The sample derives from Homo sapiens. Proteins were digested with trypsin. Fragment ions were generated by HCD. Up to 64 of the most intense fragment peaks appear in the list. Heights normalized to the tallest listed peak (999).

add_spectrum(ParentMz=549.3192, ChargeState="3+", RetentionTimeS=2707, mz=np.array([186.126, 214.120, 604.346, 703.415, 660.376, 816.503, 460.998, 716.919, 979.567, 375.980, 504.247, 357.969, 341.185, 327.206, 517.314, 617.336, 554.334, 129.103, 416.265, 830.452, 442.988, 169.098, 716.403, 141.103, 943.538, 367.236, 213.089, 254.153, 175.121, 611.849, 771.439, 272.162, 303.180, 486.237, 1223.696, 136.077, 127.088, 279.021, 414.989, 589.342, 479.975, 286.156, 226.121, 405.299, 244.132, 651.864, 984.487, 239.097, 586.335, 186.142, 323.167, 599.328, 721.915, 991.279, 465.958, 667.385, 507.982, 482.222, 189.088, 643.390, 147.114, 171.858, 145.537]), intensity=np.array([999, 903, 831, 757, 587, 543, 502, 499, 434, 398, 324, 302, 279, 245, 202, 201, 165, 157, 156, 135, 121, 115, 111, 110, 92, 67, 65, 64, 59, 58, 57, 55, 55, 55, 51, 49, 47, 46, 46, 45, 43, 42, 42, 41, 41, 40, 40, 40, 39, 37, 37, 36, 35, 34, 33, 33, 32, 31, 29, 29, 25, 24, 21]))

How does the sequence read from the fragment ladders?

The precursor sits at m/z 549.3192 with charge 3+, so the neutral mass is 1644.936 Da.

Reading the y ions from the C-terminus, with water plus a proton (19.018) as the start:
y1 175.121: +156.103 = R
y2 303.180: +128.059 = Q
y3 416.265: +113.085 = L/I
y4 517.314: +101.049 = T
y5 604.346: +87.032 = S
y6 703.415: +99.069 = V
y7 816.503: +113.088 = L/I
y8 979.567: +163.064 = Y
Remaining mass between the last y ion and MH+: 666.38 = a stretch of undetermined residues

For the b series, read from the N-terminus and start from a proton (1.007):
b2 214.120: +213.113 = a gap that may be G + R, or N + V (this step gives no order)
b3 327.206: +113.086 = L/I
b? 667.385: +340.179 = a stretch of undetermined residues
b? 830.452: +163.067 = Y
b? 943.538: +113.086 = L/I

These singly charged ions give only part of the sequence: <213.113>L<340.179>YLVSTLQR. Read L as L or I.

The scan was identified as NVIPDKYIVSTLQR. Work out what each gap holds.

213.113 Da is NV, whose residues add up to 213.111.
340.179 Da is PDK, whose residues add up to 340.175.
Its calculated mass is 1644.920 Da, and the precursor gives 1644.936.

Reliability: 0.99
Ion assignments:
136.077: imm. Y
175.121: y1
186.126: a2
189.088: ST internal
213.089: PD internal
214.120: b2
244.132: DK internal
286.156: y2-NH3
303.180: y2
327.206: b3
341.185: PDK internal
416.265: y3
504.247: PDKY internal
517.314: y4
554.334: y9++
586.335: y5-H2O
604.346: y5
611.849: y10++
617.336: PDKYI internal
651.864: y11-NH3++
660.376: y11++
667.385: b6
703.415: y6
716.403: PDKYIV internal
716.919: y12++
816.503: y7
830.452: b7
943.538: b8
979.567: y8